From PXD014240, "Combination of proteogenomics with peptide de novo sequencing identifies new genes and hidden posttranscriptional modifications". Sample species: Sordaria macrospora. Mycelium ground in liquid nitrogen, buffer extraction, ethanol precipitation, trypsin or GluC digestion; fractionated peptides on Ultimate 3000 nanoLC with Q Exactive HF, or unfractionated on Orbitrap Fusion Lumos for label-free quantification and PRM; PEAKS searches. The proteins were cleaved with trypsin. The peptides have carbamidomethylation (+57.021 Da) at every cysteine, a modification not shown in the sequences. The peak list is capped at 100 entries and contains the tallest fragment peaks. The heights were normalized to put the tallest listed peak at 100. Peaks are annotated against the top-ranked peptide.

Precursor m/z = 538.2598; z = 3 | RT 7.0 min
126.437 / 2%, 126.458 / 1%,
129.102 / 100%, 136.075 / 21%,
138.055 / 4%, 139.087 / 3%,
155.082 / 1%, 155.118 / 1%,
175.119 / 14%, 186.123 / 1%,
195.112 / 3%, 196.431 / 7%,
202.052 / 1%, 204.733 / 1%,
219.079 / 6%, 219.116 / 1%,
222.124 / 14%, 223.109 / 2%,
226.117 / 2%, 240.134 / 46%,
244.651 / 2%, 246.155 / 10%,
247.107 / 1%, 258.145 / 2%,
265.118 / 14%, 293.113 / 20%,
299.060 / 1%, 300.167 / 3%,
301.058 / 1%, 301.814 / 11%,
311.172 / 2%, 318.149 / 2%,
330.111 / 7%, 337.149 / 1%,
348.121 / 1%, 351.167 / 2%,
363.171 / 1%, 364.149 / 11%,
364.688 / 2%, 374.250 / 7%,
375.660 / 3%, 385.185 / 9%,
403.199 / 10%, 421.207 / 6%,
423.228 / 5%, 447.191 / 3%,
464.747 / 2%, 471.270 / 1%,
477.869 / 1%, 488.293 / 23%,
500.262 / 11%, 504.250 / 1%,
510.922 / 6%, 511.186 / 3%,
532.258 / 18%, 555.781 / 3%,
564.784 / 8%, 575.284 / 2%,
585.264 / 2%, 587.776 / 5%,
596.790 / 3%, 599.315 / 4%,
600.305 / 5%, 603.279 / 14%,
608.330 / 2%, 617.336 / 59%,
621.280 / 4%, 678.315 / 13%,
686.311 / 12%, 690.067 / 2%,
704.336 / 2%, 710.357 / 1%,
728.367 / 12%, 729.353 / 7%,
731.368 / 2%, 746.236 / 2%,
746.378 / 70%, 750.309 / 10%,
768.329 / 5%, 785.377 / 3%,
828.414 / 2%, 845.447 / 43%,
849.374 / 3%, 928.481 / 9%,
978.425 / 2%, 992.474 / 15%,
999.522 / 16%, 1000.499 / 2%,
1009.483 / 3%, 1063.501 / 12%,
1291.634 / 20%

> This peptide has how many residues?
It has 13 residues.

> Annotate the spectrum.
{"746.378": "y6", "617.336": "y5", "240.134": "b2-H2O", "845.447": "y7", "488.293": "y4", "136.075": "Imm-Y", "1291.634": "y11-CH4SO", "293.113": "YE internal", "532.258": "y9^2", "999.522": "y9-CH4SO", "992.474": "y8", "603.279": "b5-H2O", "265.118": "YE-CO internal", "175.119": "y1", "678.315": "y11^2", "728.367": "y6-H2O", "500.262": "y9-CH4SO^2", "364.149": "YEA internal", "246.155": "y2", "403.199": "b3-H2O", "750.309": "b6-H2O", "928.481": "y8-CH4SO", "564.784": "y10-CH4SO^2", "729.353": "y6-NH3", "374.250": "y3", "330.111": "EAM[Oxidation]-H2O internal", "219.079": "AM[Oxidation] internal", "421.207": "b3", "600.305": "y5-NH3", "423.228": "y7^2", "768.329": "b6", "587.776": "y10-H2O^2", "621.280": "b5", "849.374": "b7-H2O", "447.191": "EAM[Oxidation]V internal", "375.660": "b6-H2O^2", "511.186": "YEAM[Oxidation] internal", "596.790": "y10^2", "300.167": "y5-H2O^2", "828.414": "y7-NH3", "364.688": "y6-H2O^2", "258.145": "b2", "978.425": "b8-H2O", "318.149": "AM[Oxidation]V internal", "244.651": "y4^2", "348.121": "EAM[Oxidation] internal", "471.270": "y4-NH3"}

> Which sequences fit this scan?
EKYEAM[Oxidation]VEENKAR
Confidence: 99%
Next best: none close

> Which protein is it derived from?
Maltose/galactoside acetyltransferase domain-containing protein (SMACR_08658, A0A8S8ZKL0), residues 228 to 240.